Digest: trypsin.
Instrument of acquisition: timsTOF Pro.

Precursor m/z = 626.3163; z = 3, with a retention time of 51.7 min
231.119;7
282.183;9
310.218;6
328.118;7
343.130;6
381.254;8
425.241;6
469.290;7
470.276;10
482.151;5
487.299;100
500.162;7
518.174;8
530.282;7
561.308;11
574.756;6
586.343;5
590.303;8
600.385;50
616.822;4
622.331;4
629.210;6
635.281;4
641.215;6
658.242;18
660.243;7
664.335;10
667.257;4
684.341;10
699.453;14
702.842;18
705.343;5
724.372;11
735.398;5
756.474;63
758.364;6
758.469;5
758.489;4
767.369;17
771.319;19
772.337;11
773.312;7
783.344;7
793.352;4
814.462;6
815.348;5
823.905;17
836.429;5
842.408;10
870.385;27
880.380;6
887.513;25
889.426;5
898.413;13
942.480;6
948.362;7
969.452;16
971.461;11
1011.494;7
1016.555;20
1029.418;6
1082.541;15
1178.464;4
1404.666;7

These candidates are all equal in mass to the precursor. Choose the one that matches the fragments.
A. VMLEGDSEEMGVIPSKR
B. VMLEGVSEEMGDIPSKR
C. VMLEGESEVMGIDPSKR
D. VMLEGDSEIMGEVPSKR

Select A (VMLEGDSEEMGVIPSKR). Looking at matched b and y ions, we get 14 for A, 8 for B, 7 for C and 9 for D.

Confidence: 0.99
Fragment matches: 487.299: y4 | 756.474: y7 | 600.385: y5 | 887.513: y8 | 1016.555: y9 | 702.842: y13++ | 823.905: y15++ | 767.369: y14++ | 699.453: y6 | 470.276: y4-NH3 | 231.119: b2 | 469.290: y4-H2O | 1404.666: y13 | 758.364: y14-H2O++ | 889.426: y16++ | 616.822: y11++ | 1178.464: b11